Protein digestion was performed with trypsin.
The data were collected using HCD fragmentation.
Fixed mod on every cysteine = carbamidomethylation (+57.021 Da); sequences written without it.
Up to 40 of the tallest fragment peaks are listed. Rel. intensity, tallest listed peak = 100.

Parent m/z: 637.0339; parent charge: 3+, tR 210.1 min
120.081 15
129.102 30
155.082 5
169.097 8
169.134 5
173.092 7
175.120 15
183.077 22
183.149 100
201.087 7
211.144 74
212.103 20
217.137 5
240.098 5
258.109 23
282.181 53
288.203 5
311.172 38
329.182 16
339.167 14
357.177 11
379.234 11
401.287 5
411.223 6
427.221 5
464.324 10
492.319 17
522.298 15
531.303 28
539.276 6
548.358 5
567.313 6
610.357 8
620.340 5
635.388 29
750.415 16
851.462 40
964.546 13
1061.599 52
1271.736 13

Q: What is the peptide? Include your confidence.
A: EAGVPLAPLPLTDSFLLR
ID confidence: very high

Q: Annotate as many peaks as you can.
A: 120.081 Imm-F | 169.097 internal AP | 173.092 a2 | 175.120 y1 | 183.077 b2-18 | 183.149 internal PL-28 | 201.087 b2 | 211.144 internal PL | 240.098 b3-18 | 258.109 b3 | 282.181 internal PLA | 288.203 y2 | 329.182 a4 | 339.167 b4-18 | 357.177 b4 | 379.234 internal PLAP | 401.287 y3 | 427.221 internal PLTD | 492.319 internal PLAPL | 522.298 y9-18(2+) | 531.303 y9(2+) | 548.358 y4 | 567.313 b6 | 620.340 b7-18 | 635.388 y5 | 750.415 y6 | 851.462 y7 | 964.546 y8 | 1061.599 y9 | 1271.736 y11

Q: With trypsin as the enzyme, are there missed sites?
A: Zero.

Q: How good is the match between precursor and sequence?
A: Compared with the calculated m/z (637.0313), the error amounts to +4.1 ppm.

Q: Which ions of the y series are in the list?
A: y1, y2, y3, y4, y5, y6, y7, y8, y9 and y11.